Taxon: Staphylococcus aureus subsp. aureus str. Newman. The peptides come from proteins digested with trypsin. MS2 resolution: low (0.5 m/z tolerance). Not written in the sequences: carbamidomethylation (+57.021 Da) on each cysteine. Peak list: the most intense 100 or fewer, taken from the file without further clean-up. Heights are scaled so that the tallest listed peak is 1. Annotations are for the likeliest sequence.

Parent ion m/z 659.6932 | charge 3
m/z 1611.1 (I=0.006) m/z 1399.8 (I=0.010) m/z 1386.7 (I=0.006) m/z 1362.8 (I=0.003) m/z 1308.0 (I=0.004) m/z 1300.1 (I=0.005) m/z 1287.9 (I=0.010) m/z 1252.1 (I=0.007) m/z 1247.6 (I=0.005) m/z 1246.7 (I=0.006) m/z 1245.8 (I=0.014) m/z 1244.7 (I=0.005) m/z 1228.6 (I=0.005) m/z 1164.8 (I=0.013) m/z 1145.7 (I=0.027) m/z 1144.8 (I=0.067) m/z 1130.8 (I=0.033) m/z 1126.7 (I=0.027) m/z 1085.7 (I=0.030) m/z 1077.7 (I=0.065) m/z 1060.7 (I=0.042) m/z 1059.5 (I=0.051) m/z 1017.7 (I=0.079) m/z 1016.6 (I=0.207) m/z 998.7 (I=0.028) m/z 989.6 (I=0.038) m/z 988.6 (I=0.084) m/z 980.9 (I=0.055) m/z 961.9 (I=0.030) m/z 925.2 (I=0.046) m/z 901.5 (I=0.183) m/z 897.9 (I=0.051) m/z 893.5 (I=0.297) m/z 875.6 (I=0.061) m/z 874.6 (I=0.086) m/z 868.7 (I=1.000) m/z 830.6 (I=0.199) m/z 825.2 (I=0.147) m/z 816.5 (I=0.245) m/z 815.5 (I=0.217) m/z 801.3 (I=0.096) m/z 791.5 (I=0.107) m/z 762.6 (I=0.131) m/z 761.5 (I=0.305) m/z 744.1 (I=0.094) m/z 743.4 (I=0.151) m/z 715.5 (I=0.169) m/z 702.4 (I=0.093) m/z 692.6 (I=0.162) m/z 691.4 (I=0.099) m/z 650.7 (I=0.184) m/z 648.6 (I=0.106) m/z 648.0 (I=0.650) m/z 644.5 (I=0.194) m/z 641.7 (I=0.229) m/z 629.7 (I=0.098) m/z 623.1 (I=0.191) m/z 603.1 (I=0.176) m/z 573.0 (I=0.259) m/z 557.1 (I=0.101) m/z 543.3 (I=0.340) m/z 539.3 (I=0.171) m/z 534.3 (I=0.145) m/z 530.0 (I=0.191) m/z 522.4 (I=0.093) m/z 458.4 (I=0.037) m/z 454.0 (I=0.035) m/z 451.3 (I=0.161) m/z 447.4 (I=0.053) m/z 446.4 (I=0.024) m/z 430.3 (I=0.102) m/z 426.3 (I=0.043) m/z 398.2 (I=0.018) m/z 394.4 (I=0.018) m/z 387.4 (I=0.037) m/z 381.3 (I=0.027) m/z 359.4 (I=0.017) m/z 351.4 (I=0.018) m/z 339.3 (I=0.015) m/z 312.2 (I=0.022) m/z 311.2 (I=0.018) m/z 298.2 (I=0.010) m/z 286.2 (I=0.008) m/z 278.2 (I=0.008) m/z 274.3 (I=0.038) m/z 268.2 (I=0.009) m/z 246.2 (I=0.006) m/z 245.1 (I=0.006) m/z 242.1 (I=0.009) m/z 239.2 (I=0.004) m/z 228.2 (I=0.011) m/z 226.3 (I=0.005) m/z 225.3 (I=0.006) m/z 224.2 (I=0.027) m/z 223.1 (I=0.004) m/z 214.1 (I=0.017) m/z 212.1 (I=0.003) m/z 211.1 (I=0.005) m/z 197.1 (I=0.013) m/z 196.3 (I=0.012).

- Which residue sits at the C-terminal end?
  K (lysine).

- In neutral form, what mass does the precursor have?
  1976.058 Da = 3 × (m/z − 1.00728).

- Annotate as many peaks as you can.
  430.3 y_4+, 543.3 y_5+ +L, 644.5 y_6+ +T, 715.5 y_7+ +A, 830.6 y_8+ +D, 901.5 y_9+ +A, 451.3 y_9++, 1016.6 y_10+ +D, 1144.8 y_11+ +K, 573.0 y_11++, 629.7 y_12++ +I, 743.4 y_14++ +NN, 825.2 y_15++ +Y, 868.7 y_16++ +S, 925.2 y_17++ +L, 1126.7 y_11-H2O+, 224.2 b_2-H2O+, 312.2 b_3-NH3+, 702.4 b_6-H2O+, 1059.5 b_9-NH3+, 530.0 b_9-H2O++, 623.1 b_11-H2O++, 1017.7 y_10+ M+1, 1060.7 b_9-NH3+ M+1, 1145.7 y_11+ M+1

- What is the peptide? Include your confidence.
  QLSYNNIKDADATLALVK [0.99]

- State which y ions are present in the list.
  y4, y5, y6, y7, y8, y9, y10, y11, y12, y14, y15, y16 and y17.

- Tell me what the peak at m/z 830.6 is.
  m/z 830.6 = y_8+; the last 8 residues (DATLALVK), charge 1+.